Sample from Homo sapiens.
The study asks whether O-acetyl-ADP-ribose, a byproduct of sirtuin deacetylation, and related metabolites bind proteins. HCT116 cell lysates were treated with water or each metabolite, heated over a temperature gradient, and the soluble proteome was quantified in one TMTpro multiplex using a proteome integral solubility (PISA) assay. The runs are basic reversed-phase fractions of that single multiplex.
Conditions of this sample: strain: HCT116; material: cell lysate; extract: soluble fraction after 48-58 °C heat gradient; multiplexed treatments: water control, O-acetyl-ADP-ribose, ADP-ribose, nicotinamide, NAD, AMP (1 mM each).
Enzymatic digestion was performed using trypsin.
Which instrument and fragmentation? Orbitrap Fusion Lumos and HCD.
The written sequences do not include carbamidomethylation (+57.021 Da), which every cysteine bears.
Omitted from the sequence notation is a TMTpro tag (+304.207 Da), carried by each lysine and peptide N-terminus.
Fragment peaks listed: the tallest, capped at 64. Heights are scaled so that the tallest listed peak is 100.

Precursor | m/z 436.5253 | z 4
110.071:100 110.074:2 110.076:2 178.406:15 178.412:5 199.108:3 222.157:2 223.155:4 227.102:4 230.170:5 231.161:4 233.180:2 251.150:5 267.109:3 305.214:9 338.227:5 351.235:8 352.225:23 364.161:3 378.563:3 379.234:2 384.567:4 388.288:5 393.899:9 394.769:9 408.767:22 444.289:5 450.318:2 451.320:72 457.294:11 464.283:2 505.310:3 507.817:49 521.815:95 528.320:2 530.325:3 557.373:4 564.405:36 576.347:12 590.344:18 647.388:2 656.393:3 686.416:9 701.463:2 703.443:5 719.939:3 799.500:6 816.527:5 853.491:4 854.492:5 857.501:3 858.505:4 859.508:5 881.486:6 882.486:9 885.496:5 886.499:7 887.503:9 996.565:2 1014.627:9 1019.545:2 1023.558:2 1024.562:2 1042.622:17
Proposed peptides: {"RLELPEHLK": 0.99}
Mods: only the fixed ones; Formula: C67[13C]14H137N17[15N]4O20; Monoisotopic mass: 1742.0700 Da; Precursor error: +1.2 ppm; Share of listed intensity explained: 72%; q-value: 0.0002; Protein: Riboflavin kinase (RFK, Q969G6); Taxon: Homo sapiens; Order not shown by the fragments: L2-E3
Ions assigned: 110.07: imm H; 521.82: b6²⁺; 451.32: y1; 564.41: y2; 352.23: b3²⁺; 408.77: b4²⁺; 590.34: b7²⁺; 1042.62: b6; 576.35: y7-H2O²⁺; 457.29: b5²⁺; 1014.63: a6; 393.90: b7³⁺; 305.21: cleaved tag; 686.42: b3-NH3; 351.24: y3²⁺; 799.50: b4-NH3; 816.53: b4; 703.44: b3; 251.15: internal HL; 223.16: internal HL-CO; 557.37: b2-NH3; 227.10: internal PE; 231.16: b1²⁺; 364.16: internal PEH; 267.11: internal EH; 199.11: internal PE-CO; 464.28: y5²⁺; 701.46: y3